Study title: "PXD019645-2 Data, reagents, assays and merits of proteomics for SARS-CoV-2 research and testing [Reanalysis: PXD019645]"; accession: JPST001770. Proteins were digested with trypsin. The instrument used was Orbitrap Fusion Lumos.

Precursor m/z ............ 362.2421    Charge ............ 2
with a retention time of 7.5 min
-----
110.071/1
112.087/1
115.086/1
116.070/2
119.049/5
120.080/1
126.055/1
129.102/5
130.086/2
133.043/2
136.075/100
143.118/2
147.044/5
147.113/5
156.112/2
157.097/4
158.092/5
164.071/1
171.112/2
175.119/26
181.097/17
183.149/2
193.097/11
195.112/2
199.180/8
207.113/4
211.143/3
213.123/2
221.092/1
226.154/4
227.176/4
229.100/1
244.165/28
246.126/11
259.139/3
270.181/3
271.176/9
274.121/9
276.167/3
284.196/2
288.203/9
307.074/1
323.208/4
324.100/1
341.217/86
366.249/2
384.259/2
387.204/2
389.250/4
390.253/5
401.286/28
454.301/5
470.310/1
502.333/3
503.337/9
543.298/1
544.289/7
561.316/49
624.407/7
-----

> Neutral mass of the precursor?
722.470 Da, i.e. (m/z − 1.00728) × 2.

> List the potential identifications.
VGIIPPK (0.99)

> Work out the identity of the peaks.
y1 = 147.113, y2 = 244.165, y3 = 341.217, y4 = 454.301, y5 2+ = 284.196, y6 = 624.407, b2 = 157.097, b3 = 270.181, y1-NH3 = 130.086, y2-H2O = 226.154, y3-H2O = 323.208, a2 = 129.102

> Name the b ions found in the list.
b2 and b3.

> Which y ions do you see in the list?
y1, y2, y3, y4, y5 and y6.